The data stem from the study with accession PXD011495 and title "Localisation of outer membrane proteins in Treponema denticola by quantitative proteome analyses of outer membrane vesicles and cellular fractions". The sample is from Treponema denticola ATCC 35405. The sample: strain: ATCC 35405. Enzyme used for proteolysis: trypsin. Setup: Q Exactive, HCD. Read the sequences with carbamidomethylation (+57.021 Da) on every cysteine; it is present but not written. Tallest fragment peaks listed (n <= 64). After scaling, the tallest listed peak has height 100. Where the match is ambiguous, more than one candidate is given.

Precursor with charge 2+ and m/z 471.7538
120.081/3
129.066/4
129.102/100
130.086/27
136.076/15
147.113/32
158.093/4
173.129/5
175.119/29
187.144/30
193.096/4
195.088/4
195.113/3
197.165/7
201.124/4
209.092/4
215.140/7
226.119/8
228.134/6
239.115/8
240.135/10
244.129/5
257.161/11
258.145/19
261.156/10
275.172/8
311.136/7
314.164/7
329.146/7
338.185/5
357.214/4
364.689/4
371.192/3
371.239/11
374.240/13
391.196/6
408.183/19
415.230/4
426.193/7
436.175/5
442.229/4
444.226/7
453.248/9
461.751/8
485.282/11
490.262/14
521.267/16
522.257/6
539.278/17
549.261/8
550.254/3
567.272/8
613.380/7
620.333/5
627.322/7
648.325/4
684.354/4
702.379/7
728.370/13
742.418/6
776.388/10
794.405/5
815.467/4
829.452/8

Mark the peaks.
175.119 y1 | 391.196 y3 | 490.262 y4 | 627.322 y5 | 314.164 y5++ | 728.370 y6 | 364.689 y6++ | 215.140 b2 | 453.248 b4 | 158.093 y1-NH3 | 187.144 a2

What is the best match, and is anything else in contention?
TITHVTDR
Assignment confidence: very strong

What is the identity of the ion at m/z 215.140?
m/z 215.140 corresponds to b2, i.e. the first 2 residues (TI), charge 1+.

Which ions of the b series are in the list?
b2 and b4.

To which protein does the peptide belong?
dTDP-glucose 4,6-dehydratase (rfbB, Q73MR6), residues 292 to 299.